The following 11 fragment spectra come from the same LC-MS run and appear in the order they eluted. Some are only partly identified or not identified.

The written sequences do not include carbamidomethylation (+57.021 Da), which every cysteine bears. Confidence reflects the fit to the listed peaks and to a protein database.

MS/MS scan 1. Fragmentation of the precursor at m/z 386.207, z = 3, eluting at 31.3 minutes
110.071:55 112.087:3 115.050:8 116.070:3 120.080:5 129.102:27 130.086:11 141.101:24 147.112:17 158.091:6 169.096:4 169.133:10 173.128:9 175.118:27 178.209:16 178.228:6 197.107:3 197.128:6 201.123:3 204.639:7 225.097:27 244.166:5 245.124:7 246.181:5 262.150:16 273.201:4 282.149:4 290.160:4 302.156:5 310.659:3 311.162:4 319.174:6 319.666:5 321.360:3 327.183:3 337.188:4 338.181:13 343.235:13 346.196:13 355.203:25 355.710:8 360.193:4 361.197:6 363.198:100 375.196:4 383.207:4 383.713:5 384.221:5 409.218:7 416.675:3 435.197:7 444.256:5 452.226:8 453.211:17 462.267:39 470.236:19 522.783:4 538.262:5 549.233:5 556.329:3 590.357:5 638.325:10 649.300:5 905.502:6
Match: HSIDK(gg)VTSR
How sure: 98%
Runners-up: none
Fragment ions: imm. H 110.071 | imm. R-17 112.087 | y_1-17 158.091 | internal SI-28 173.128 | y_1 175.118 | internal SI 201.123 | b_2 225.097 | y_2-17 245.124 | y_2 262.150 | b_3 338.181 | y_3 363.198 | b_4-18 435.197 | y_4-18 444.256 | b_4 453.211 | y_4 462.267

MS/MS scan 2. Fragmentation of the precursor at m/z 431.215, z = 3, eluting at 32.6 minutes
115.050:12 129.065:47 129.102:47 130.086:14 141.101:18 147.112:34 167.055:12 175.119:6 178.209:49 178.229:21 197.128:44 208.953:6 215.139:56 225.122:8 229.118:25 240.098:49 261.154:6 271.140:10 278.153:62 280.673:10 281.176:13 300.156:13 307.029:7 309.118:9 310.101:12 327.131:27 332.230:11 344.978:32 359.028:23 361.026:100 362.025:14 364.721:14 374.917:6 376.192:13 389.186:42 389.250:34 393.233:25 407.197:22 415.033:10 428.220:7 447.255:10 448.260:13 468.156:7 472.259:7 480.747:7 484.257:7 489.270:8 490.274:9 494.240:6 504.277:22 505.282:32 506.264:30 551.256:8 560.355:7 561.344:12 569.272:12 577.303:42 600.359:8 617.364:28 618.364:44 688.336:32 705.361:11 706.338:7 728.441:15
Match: none found

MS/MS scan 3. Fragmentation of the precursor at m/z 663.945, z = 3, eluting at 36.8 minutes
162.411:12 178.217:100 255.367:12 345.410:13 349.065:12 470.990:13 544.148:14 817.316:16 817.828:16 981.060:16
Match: NK(gg)AGPECLHCEEGCSK
How sure: 55%
Runners-up: none of these (45%)
Fragment ions: y_14(2+) 817.316

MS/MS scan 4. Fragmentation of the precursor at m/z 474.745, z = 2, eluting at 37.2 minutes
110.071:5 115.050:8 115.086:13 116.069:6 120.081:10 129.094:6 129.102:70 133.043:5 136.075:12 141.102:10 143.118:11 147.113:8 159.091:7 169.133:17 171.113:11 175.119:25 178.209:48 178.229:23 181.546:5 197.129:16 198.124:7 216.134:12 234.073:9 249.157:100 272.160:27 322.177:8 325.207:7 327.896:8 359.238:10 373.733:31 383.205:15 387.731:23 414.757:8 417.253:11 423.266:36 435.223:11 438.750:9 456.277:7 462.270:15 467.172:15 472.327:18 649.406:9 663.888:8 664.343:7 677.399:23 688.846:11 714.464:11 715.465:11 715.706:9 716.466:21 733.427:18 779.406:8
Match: unidentified

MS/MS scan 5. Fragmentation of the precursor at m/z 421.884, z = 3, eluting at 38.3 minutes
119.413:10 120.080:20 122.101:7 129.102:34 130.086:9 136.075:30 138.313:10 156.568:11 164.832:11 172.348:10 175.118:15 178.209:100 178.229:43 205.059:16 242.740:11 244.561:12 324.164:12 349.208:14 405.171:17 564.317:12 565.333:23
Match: not identified

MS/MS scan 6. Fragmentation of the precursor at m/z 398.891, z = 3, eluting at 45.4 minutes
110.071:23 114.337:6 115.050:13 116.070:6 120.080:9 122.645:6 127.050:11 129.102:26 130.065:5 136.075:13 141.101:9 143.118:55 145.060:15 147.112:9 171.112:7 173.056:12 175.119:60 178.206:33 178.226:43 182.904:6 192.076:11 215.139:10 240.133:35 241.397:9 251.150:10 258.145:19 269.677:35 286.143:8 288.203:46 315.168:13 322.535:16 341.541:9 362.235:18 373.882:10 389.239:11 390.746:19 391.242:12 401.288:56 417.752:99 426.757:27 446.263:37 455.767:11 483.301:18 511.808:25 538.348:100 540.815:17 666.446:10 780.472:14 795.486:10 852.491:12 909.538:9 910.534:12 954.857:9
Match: not identified

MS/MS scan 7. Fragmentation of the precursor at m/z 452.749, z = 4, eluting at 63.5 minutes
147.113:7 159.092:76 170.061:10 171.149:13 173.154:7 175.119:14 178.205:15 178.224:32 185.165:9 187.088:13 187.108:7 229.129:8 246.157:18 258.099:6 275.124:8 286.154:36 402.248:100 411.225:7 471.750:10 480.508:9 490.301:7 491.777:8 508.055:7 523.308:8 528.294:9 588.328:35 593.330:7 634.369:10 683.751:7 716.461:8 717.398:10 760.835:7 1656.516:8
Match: HHSK(gg)LLVSGFWGVAR
How sure: 90%
Runners-up: none
Fragment ions: imm. W 159.092 | y_1 175.119 | internal VS 187.108 | y_2-17 229.129 | y_2 246.157 | b_2 275.124 | y_5-17(2+) 286.154 | y_4 402.248 | b_9-18(2+) 528.294 | y_5 588.328

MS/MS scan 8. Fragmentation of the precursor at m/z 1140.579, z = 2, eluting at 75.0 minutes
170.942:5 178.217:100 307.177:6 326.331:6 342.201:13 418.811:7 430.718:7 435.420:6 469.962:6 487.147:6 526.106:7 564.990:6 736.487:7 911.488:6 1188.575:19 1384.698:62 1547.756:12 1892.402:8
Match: none found

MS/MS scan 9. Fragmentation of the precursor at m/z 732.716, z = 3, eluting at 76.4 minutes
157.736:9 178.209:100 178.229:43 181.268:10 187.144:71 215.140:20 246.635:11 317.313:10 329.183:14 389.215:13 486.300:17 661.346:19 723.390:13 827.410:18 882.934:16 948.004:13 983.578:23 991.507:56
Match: TLSLQFVHHICITCPEIK
How sure: 60%
Runners-up: none of these (40%)
Fragment ions: a_2 187.144 | b_2 215.140 | internal SLQ 329.183 | y_4 486.300 | y_13(2+) 827.410 | y_14-17(2+) 882.934 | y_15(2+) 948.004 | y_16(2+) 991.507

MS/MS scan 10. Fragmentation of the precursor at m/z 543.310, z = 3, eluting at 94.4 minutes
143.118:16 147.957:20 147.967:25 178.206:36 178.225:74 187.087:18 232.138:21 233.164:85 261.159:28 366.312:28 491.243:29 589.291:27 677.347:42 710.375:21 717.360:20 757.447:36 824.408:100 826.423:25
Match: none found

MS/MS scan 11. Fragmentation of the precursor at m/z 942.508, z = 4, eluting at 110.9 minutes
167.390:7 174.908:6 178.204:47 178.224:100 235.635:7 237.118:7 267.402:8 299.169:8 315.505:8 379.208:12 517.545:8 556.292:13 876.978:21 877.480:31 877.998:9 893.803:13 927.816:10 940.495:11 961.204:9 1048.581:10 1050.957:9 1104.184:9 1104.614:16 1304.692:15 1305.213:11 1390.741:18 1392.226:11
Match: LGQWAIGYVTADGNILQTIPHNKPLFQALIDGFR
How sure: 60%
Runners-up: none of these (40%)
Fragment ions: b_3 299.169 | y_3 379.208 | b_5 556.292 | y_15(2+) 876.978 | y_15(2+) iso1 877.480 | y_19(2+) 1104.614

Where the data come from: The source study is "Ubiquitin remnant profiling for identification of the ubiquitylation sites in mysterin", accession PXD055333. The origin of the sample is Homo sapiens. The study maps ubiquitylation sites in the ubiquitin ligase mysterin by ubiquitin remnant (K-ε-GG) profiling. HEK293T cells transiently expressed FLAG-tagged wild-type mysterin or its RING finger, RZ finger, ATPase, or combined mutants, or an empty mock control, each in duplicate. Conditions of this sample: strain: HEK293T; material: cells; genotype: mysterin RING finger mutant (H4014N) overexpression; extract: K-ε-GG ubiquitin remnant peptide enrichment. Proteolysis was carried out with trypsin. The fragmentation method was HCD, and the measurements were made on Orbitrap Fusion Lumos.